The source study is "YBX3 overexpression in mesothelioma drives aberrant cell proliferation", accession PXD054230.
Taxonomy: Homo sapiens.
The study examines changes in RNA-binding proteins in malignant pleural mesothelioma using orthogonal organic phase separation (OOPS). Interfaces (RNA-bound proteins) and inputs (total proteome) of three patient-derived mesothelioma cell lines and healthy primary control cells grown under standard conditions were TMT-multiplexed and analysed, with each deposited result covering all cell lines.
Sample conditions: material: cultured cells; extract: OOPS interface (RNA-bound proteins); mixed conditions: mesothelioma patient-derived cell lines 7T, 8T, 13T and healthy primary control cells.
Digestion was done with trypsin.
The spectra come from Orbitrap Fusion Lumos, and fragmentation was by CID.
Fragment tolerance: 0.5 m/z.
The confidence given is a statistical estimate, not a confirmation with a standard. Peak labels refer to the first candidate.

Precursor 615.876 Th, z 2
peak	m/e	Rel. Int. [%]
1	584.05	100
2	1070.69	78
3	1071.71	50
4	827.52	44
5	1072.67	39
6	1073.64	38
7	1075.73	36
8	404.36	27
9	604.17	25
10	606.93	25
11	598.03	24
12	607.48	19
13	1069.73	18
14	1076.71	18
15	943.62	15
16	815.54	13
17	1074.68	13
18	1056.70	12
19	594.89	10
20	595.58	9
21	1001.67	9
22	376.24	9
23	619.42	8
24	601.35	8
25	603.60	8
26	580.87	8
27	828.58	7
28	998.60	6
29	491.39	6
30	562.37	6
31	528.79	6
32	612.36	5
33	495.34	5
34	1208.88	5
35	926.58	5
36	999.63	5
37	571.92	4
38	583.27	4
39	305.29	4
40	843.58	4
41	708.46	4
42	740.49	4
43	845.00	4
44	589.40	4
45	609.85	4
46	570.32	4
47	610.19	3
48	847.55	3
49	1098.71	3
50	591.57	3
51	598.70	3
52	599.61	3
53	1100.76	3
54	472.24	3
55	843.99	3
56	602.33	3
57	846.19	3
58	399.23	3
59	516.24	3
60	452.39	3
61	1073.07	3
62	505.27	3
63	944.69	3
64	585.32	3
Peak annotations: 376.24 a1; 399.23 y3-NH3; 404.36 b1; 491.39 b2; 591.57 a3; 601.35 b3-H2O; 606.93 parent-H2O^2+; 612.36 y5; 619.42 b3; 740.49 y6; 815.54 b5; 827.52 y7; 828.58 y7 M+1; 926.58 b6-NH3; 943.62 b6; 944.69 b6 M+1; 1056.70 b7
Top candidate: [TMTpro]-VSQPVQLR - 99%
Modifications: a TMTpro tag on the N-terminus
Formula: C48[13C]7H96N14[15N]2O15
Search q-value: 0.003
Protein match: Kinesin-like protein KIF1B (KIF1B, O60333)
Protein positions: 612-619
Taxon: Homo sapiens
Precursor neutral mass: 1229.737 Da